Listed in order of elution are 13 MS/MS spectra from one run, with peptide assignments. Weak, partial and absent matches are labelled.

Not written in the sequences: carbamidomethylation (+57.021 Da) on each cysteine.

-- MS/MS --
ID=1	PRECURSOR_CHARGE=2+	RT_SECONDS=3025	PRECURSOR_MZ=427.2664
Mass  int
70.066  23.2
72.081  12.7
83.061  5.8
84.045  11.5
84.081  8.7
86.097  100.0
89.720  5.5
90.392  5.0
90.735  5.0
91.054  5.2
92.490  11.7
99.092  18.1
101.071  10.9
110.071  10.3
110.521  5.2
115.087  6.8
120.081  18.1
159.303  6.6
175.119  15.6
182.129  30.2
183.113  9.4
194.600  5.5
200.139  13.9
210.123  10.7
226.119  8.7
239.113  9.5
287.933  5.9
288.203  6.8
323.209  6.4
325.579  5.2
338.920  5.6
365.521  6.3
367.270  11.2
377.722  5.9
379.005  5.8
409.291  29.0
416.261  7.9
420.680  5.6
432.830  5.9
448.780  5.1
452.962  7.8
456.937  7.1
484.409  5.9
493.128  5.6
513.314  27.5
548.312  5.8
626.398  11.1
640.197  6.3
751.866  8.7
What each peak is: 175.119 is y1 +R; 288.203 is y2 +L; 416.261 is y3 +Q; 513.314 is y4 +P; 626.398 is y5 +L; 210.123 is b2-H2O; 323.209 is b3-H2O; 101.071 is a1; 200.139 is a2; 226.119 is internal PQ; 70.066 is imm P; 72.081 is imm V; 84.045 is imm Q-NH3; 86.097 is imm L/I
First choice: QVLPQLR (99%)

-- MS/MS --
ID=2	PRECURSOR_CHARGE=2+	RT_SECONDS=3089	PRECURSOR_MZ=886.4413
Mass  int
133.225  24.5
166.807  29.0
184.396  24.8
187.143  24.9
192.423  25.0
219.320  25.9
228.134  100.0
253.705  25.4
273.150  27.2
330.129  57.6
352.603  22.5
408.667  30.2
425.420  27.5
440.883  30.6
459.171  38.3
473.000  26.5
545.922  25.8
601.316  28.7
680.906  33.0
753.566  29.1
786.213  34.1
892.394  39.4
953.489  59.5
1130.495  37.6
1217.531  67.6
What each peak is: 892.394 is y8; 1130.495 is y10 +TH; 1217.531 is y11 +S; 228.134 is b2 +VQ
First choice: VQITLSTHDCGGLSQR (90%)

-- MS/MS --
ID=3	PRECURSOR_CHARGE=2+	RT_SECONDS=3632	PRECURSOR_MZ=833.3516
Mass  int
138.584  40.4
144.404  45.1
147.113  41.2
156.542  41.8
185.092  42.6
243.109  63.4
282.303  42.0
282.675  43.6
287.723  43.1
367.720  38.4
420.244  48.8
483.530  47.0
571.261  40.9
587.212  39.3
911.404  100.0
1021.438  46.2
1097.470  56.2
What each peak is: 147.113 is y1 +K; 571.261 is y4 +CYT; 911.404 is y7 +GPW; 1097.470 is y9 +AD
First choice: NPDNQADGPWCYTK (90%)

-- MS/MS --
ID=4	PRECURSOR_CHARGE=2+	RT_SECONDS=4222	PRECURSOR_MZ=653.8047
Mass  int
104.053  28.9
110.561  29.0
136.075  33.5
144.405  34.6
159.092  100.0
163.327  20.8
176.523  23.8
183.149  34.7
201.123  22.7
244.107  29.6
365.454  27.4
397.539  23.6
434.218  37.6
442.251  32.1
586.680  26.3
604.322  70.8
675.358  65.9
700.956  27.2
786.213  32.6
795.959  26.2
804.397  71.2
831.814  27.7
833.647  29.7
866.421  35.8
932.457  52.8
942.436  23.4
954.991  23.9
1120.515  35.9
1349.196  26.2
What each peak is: 434.218 is y3 +VCR; 604.322 is y5 +AV; 675.358 is y6 +A; 804.397 is y7 +E; 932.457 is y8 +Q; 1120.515 is y10 +GM; 244.107 is b2 +WG; 104.053 is imm M; 159.092 is imm W
First choice: WGMQEAAVVCR (99%)

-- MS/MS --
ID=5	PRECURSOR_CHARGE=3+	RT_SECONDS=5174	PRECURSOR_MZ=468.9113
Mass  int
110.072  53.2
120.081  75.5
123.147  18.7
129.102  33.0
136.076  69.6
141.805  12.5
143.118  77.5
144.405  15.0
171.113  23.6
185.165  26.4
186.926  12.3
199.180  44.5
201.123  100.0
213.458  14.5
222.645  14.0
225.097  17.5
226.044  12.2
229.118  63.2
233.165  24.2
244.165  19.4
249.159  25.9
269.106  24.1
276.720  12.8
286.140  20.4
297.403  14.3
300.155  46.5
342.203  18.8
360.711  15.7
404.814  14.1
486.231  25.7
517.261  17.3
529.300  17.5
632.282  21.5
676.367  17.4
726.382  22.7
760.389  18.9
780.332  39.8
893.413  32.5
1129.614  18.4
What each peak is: 486.231 is y4; 780.332 is y6 +YM; 893.413 is y7 +L; 171.113 is b2 +VA; 286.140 is b3 +D; 143.118 is a2; 300.155 is internal ADL; 342.203 is internal DLL; 110.072 is imm H; 136.076 is imm Y
First choice: VADLLLYMHSKD (90%)

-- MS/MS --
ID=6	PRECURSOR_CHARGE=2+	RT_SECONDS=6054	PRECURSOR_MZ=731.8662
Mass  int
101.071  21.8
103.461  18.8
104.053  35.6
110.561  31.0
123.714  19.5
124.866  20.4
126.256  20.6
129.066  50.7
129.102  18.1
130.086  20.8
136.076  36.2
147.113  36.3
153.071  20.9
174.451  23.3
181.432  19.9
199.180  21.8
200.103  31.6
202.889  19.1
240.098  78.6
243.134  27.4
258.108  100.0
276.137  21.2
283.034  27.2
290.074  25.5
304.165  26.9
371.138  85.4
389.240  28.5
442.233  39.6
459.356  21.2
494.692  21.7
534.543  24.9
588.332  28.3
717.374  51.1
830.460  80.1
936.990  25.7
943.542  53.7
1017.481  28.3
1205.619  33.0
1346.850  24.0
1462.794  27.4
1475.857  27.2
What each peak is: 147.113 is y1 +K; 389.240 is y3 +LE; 588.332 is y5 +AQ; 717.374 is y6 +E; 830.460 is y7 +L; 943.542 is y8 +L; 1205.619 is y10 +MM; 258.108 is b2 +EQ; 129.102 is y1-H2O; 130.086 is y1-NH3; 240.098 is b2-H2O; 371.138 is b3-H2O; 200.103 is internal AQ; 243.134 is internal LE; 101.071 is imm Q; 104.053 is imm M
First choice: EQMMLLEAQLEK (99%)

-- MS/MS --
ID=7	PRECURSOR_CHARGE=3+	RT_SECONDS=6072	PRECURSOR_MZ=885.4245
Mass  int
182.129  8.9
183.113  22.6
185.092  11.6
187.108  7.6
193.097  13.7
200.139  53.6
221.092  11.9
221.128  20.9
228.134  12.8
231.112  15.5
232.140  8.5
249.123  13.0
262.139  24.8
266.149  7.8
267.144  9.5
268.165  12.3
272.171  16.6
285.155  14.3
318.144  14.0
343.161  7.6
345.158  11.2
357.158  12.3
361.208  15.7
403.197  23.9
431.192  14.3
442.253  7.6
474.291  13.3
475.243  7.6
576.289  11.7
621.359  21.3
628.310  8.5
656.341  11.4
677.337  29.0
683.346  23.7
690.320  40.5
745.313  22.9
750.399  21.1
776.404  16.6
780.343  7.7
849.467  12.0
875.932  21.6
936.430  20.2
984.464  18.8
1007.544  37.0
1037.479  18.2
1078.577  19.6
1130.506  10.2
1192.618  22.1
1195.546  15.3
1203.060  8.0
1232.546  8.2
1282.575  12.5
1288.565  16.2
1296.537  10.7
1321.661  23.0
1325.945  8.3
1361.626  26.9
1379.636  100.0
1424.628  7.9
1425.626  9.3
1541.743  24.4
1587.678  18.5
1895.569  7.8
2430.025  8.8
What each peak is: 232.140 is y2 +GR; 475.243 is y4 +GW; 576.289 is y5 +T; 677.337 is y6 +T; 776.404 is y7 +V; 936.430 is y8 +C; 1037.479 is y9 +T; 1195.546 is y11 +GT; 1282.575 is y12 +S; 1379.636 is y13 +P; 690.320 is y13 2+; 187.108 is b2 +VS; 656.341 is b6; 1361.626 is y13-H2O; 266.149 is b3-H2O; 343.161 is internal PSGT; 345.158 is internal CLA; 357.158 is internal PVC; 628.310 is internal PVCLAS
First choice: VSPVCLASSSTSVPSGTTCVTTGWGR (90%)

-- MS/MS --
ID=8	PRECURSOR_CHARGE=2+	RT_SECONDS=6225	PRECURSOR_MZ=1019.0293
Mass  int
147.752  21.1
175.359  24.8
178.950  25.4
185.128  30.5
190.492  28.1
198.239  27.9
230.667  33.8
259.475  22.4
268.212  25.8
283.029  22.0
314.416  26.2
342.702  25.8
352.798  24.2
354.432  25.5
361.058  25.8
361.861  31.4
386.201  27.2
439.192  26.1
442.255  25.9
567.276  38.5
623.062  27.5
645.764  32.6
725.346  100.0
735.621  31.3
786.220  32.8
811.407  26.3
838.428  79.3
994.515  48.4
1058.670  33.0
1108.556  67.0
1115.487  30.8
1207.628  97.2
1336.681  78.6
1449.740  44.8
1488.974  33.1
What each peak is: 567.276 is y4; 725.346 is y6 +SA; 838.428 is y7 +L; 994.515 is y9 +GV; 1108.556 is y10 +N; 1207.628 is y11 +V; 1336.681 is y12 +E; 1449.740 is y13 +L; 185.128 is b2 +LA; 386.201 is y3-H2O
First choice: LASTGGTLEVNGVLSAYEQK (90%)

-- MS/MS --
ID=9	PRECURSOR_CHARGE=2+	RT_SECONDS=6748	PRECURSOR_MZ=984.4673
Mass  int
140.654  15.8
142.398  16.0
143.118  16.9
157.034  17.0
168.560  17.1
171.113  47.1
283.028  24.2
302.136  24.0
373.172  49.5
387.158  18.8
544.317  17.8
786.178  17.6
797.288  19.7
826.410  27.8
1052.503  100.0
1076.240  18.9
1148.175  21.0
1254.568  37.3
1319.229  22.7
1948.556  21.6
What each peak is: 826.410 is y7; 1052.503 is y9 +PE; 1254.568 is y11 +SD; 171.113 is b2 +AV; 373.172 is b4 +SD; 143.118 is a2; 302.136 is internal VSD
First choice: AVSDVLESDPEFGFEQAK (90%)

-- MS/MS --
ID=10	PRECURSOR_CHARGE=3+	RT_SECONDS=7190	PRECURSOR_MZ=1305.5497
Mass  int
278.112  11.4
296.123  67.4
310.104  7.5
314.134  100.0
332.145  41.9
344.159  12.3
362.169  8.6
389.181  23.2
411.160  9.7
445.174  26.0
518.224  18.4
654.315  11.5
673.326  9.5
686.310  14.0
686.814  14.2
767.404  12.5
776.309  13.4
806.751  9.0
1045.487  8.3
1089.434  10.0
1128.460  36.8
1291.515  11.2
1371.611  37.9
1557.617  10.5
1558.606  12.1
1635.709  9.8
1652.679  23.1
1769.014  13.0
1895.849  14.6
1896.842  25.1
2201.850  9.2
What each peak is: 654.315 is y6; 767.404 is y7 +L; 1045.487 is y9 +YD; 1371.611 is y12 +PND; 686.310 is y12 2+; 1635.709 is y14 +TY; 1895.849 is y16 +PY; 332.145 is b3 +(+42.01)-STT; 314.134 is b3-H2O; 445.174 is b4-H2O; 1652.679 is b14-H2O; 344.159 is internal PYT-H2O; 362.169 is internal PYT; 389.181 is internal PYQ; 411.160 is internal HTGD; 518.224 is internal PYQE; 776.309 is internal PYQEEE; 686.814 is y12 2+ isotope; 1896.842 is y16 isotope
First choice: (+42.01)-STTMPYQEEEETTTAYDPYTYPNDYDLHTGDPK (60%) or another sequence or form (40%)

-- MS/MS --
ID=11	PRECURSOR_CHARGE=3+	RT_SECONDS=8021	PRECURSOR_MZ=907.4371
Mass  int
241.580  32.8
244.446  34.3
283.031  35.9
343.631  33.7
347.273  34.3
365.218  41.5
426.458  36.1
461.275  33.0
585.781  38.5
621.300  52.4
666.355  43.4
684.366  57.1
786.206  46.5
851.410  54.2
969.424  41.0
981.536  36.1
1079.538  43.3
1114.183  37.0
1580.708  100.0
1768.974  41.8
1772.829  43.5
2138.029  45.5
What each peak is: 461.275 is y5; 621.300 is y6 +C; 851.410 is y8 +MV; 1580.708 is y14; 684.366 is b8; 666.355 is b8-H2O; 365.218 is internal PVPA
First choice: QASVGAGIPYPVPAWSCQMVCGSGLK (60%) or another sequence or form (40%)

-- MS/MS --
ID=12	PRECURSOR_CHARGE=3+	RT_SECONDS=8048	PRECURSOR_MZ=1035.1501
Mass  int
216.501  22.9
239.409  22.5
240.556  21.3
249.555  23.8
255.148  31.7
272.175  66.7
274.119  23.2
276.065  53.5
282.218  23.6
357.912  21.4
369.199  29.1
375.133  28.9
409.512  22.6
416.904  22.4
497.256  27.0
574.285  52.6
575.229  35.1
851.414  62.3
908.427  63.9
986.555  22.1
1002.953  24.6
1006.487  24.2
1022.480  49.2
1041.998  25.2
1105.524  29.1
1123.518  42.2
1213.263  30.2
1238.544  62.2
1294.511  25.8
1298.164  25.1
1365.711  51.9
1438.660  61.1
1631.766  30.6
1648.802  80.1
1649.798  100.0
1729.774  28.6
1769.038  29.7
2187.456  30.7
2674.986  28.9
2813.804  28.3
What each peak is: 369.199 is y3 +GHR; 497.256 is y4 +Q; 851.414 is y7 +PQE; 908.427 is y8 +G; 1022.480 is y9 +N; 1123.518 is y10 +T; 1238.544 is y11 +D; 1438.660 is y13 +SL; 1648.802 is y15 +PL; 575.229 is b4; 1105.524 is y10-H2O; 1631.766 is y15-NH3; 272.175 is a2; 274.119 is internal LC; 276.065 is internal CD; 375.133 is internal CDV; 1649.798 is y15 isotope
First choice: WLCDVGFGSAGFSAPLSLDTNGPQEQGHR (90%)

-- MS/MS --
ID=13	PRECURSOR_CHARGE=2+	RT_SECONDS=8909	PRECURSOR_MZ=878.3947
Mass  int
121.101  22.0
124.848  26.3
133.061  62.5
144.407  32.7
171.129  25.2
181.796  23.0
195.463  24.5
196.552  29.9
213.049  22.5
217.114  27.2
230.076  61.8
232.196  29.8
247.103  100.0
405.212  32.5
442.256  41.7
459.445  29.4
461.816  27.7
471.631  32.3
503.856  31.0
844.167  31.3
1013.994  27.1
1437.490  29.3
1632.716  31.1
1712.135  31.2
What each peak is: 133.061 is y1 +N; 247.103 is y2 +N; 405.212 is b4; 230.076 is y2-NH3
First choice: VSAFNSWIDQVMMNN (60%) or another sequence or form (40%)

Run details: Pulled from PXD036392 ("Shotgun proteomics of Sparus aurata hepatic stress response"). The sample material stems from Sparus aurata. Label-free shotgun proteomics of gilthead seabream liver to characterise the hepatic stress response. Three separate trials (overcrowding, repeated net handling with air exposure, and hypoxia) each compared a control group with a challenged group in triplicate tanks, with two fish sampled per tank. Experimental condition: material: liver; trial: net handling; time: 45 days. Protein cleavage by trypsin. Tandem mass spectra were obtained on Q Exactive.